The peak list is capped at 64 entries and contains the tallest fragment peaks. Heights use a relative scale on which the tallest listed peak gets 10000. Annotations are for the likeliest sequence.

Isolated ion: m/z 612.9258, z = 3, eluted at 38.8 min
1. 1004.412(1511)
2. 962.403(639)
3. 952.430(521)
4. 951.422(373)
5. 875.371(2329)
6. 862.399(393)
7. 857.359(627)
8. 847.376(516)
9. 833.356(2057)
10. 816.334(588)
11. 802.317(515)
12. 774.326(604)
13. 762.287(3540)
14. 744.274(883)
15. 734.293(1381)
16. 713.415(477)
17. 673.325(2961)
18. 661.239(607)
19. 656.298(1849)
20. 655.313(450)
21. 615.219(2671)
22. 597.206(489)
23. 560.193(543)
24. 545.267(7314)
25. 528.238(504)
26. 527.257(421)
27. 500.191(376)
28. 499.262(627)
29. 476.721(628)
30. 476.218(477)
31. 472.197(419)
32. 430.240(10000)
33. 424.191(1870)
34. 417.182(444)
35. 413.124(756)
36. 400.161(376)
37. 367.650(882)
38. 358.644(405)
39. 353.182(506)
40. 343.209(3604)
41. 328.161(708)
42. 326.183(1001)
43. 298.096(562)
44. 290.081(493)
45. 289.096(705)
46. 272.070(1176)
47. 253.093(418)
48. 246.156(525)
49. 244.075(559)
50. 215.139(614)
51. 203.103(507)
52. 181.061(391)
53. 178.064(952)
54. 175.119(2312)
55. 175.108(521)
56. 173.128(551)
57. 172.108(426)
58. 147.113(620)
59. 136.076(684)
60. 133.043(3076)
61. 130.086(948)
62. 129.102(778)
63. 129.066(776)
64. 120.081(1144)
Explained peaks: 175.119 is y1 | 246.156 is y2 | 343.209 is y3 | 172.108 is y3^2 | 430.240 is y4 | 545.267 is y5 | 673.325 is y6 | 833.356 is y7 | 417.182 is y7^2 | 962.403 is y8 | 203.103 is b2 | 500.191 is b4 | 615.219 is b5 | 762.287 is b6 | 875.371 is b7 | 1004.412 is b8 | 326.183 is y3-NH3 | 527.257 is y5-H2O | 528.238 is y5-NH3 | 655.313 is y6-H2O | 656.298 is y6-NH3 | 328.161 is y6-H2O^2 | 816.334 is y7-NH3 | 597.206 is b5-H2O | 744.274 is b6-H2O | 857.359 is b7-H2O | 175.108 is a2 | 472.197 is a4 | 734.293 is a6 | 847.376 is a7 | 253.093 is int HD | 272.070 is int EC(+57.02)-H2O | 289.096 is int C(+57.02)Q | 290.081 is int EC(+57.02) | 298.096 is int C(+57.02)H | 400.161 is int HDF | 413.124 is int C(+57.02)HD | 560.193 is int C(+57.02)HDF | 120.081 is imm F | 133.043 is imm C(cam)
Sequences that fit: {"TTC(+57.02)HDFLEC(+57.02)QN(+0.98)SPAR": 0.99}
Modified residues: carbamidomethylation on C3, carbamidomethylation on C9 and deamidation on N11
Chemical formula: C74H113N23O28S2
Monoisotopic mass: 1835.7567 Da
Error: -0.6 ppm
Matched intensity: 79%
Protein's organism: Homo sapiens
Stretches of unproven order: C3-H4

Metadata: Sample species: Homo sapiens. Proteolysis: trypsin. The experiment used HCD for fragmentation.